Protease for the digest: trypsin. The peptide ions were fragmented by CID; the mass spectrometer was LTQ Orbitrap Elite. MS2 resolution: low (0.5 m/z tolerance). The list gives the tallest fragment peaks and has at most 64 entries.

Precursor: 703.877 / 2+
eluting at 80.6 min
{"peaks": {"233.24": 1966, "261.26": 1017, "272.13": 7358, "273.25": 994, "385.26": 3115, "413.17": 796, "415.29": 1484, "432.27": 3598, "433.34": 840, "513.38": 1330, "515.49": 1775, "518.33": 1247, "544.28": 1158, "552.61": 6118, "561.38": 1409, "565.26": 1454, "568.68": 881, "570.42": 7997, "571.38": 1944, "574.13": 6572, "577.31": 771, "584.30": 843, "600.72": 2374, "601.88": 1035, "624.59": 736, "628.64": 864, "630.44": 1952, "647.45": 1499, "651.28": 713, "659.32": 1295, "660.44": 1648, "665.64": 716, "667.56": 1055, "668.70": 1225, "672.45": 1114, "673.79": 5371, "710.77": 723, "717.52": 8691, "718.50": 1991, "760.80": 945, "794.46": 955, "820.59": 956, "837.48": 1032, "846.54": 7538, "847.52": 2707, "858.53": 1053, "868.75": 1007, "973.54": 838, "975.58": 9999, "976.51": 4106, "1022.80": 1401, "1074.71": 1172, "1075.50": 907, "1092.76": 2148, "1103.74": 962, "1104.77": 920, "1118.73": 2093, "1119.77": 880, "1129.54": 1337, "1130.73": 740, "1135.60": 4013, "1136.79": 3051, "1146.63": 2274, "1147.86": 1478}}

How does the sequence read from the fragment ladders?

In neutral form, the 2+ precursor at m/z 703.877 has a mass of 1405.739 Da.

Here is the y series, read from the C-terminus and starting from water plus a proton (19.018):
y2 272.13: +253.11 = a gap consistent with P + R
y3 385.26: +113.13 = L/I
y4 513.38: +128.12 = K/Q
y5 570.42: +57.04 = G
y6 717.52: +147.10 = F
y7 846.54: +129.02 = E
y8 975.58: +129.04 = E
y(n) 1146.63: +171.05 = a gap consistent with G + N
MH+ exceeds the last y ion by 260.12, corresponding to a gap consistent with E + M, or F + L/I, or L/I + M(+15.99), or P + Y

b series, reading in from the N-terminus, initial value a proton (1.007):
b2 261.26: +260.25 = a gap consistent with E + M, or F + L/I, or L/I + M(+15.99), or P + Y
b(n) 432.27: +171.01 = a gap consistent with G + N
b(n) 561.38: +129.11 = E
b(n) 837.48: +276.10 = a gap consistent with E + F, or E + M(+15.99), or L/I + Y
b(n) 1135.60: +298.12 = a stretch of undetermined residues
Delta (MH+ - H2O - last b): 253.14 = a gap consistent with P + R

Partial sequence: <260.25><171.01>EEFG(K/Q)L<253.11>. Leu and Ile weigh the same, so both are written L.

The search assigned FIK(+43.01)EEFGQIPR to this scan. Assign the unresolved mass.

The gap of 260.25 is FI, calculated 260.152.
The gap of 171.01 is K(+43.01), calculated 171.101.
The gap of 253.11 is PR, calculated 253.154.
Its calculated mass is 1405.735 Da, and the precursor gives 1405.739.

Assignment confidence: 90%
Peak assignments: 272.13 (y2), 385.26 (y3), 513.38 (y4), 570.42 (y5), 717.52 (y6), 846.54 (y7), 975.58 (y8), 1146.63 (y9), 574.13 (y9^2), 630.44 (y10^2), 261.26 (b2), 432.27 (b3), 561.38 (b4), 837.48 (b6), 1135.60 (b9), 1129.54 (y9-NH3), 415.29 (b3-NH3), 544.28 (b4-NH3), 672.45 (b5-H2O), 233.24 (a2), 433.34 (b3 13C), 571.38 (y5 13C), 718.50 (y6 13C), 847.52 (y7 13C), 976.51 (y8 13C), 1130.73 (y9-NH3 13C), 1136.79 (b9 13C)